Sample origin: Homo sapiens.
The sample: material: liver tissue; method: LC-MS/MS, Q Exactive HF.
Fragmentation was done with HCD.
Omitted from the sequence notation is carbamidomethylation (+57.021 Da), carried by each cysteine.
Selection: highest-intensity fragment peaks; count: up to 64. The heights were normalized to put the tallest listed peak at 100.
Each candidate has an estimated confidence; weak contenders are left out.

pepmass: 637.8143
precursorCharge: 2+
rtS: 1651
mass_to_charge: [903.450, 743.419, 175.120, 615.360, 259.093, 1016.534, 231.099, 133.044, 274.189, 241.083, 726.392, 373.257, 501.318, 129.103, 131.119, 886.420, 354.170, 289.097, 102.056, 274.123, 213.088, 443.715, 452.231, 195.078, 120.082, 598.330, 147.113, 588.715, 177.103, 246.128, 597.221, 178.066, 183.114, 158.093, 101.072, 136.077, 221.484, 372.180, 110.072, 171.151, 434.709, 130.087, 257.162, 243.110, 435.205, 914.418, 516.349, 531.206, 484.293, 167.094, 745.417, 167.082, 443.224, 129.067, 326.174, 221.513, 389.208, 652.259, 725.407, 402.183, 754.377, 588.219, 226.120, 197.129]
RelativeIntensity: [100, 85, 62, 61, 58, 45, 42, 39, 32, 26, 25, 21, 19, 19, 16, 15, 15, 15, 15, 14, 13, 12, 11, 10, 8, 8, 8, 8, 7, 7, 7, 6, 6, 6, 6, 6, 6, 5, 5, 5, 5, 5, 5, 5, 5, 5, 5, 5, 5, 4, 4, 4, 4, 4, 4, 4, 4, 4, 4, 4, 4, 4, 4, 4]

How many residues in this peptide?
Peptide length = 10 residues.

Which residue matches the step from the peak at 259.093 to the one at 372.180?
Gap: 113.087 | Match: leucine or isoleucine (L/I) | Residue mass: 113.084

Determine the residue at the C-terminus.
Arginine, R.

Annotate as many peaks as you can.
y1 +R 175.12
y2 +V 274.19
y3 +V 373.26
y4 +Q 501.32
y5 +N 615.36
y6 +Q 743.42
y7 +C 903.45
y7 2+ 452.23
y8 +L 1016.53
b2 +EE 259.09
b3 +L 372.18
y1-NH3 158.09
y2-NH3 257.16
y4-NH3 484.29
y5-NH3 598.33
y6-NH3 726.39
y7-NH3 886.42
y7-NH3 2+ 443.72
b2-H2O 241.08
b3-H2O 354.17
a1 102.06
a2 231.10
int. QN 243.11
int. LC-CO 246.13
int. LC 274.12
int. CQ 289.10
int. LCQ 402.18
imm. Q 101.07
imm. C(cam) 133.04

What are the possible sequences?
* EELCQNQVVR, confident

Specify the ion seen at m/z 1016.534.
The peak at m/z 1016.534 belongs to y8, i.e. the last 8 residues (LCQNQVVR), charge 1+.

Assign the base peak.
m/z 903.450 = y7; the last 7 residues (CQNQVVR), charge 1+.

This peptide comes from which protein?
Long-chain-fatty-acid--CoA ligase 5 (ACSL5, Q9ULC5), residues 607 to 616.